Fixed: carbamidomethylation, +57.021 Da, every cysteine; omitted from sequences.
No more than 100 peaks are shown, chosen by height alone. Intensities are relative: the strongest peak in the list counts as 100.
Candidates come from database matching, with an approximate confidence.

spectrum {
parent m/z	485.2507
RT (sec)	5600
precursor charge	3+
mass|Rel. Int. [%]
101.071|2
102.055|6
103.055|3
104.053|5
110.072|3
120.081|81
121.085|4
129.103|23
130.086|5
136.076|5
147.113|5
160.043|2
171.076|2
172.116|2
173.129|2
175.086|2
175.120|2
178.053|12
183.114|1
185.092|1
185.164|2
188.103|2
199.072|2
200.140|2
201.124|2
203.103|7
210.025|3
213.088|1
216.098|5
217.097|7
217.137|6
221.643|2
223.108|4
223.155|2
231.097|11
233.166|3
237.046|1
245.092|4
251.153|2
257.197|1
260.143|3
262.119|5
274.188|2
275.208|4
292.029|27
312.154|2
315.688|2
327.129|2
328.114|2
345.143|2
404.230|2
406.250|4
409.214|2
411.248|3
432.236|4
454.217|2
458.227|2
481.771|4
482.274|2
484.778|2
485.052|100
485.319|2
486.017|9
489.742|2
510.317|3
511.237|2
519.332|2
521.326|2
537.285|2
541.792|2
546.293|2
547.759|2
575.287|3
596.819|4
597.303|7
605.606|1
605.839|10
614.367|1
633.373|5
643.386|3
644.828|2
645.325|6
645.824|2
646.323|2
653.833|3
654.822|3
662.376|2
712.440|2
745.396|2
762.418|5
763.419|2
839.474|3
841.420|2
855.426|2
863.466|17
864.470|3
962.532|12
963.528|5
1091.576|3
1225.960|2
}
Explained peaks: 147.113 (y1+ +K) | 275.208 (y2+ +K) | 406.250 (y3+ +M) | 519.332 (y4+ +L) | 633.373 (y5+ +N) | 762.418 (y6+ +E) | 863.466 (y7+ +T) | 432.236 (y7++) | 962.532 (y8+ +V) | 481.771 (y8++) | 1091.576 (y9+ +E) | 546.293 (y9++) | 596.819 (y10++ +T) | 653.833 (y11++ +N) | 262.119 (b2+ +FN) | 129.103 (y1-H2O+) | 130.086 (y1-NH3+) | 257.197 (y2-H2O+) | 745.396 (y6-NH3+) | 537.285 (y9-H2O++) | 644.828 (y11-H2O++) | 245.092 (b2-NH3+) | 173.129 (internal VT-CO) | 183.114 (internal VT-H2O) | 188.103 (internal NT-CO) | 201.124 (internal VT) | 203.103 (internal TE-CO) | 213.088 (internal TE-H2O) | 216.098 (internal NT) | 231.097 (internal TE) | 260.143 (internal MK) | 327.129 (internal NTE-H2O) | 345.143 (internal NTE) | 458.227 (internal TENL) | 102.055 (E immonium) | 104.053 (M immonium) | 120.081 (F immonium) | 121.085 (F immonium isotope) | 482.274 (y8++ isotope) | 763.419 (y6+ isotope) | 864.470 (y7+ isotope) | 963.528 (y8+ isotope)
Proposed peptide: FNTEVTENLMKK (99%)
Calculated mass: 1452.7283 Da
Intensity explained: 48%
Bond coverage: 11 of 11
Neutral mass: 1452.730 Da
Stretches of unproven order: none

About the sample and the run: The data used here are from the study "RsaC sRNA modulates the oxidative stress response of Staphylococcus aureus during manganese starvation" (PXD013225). Material from Staphylococcus aureus was analysed. Sample details: material: cytoplasmic proteins; method: label-free nanoLC-MS/MS. Cleavage enzyme: trypsin.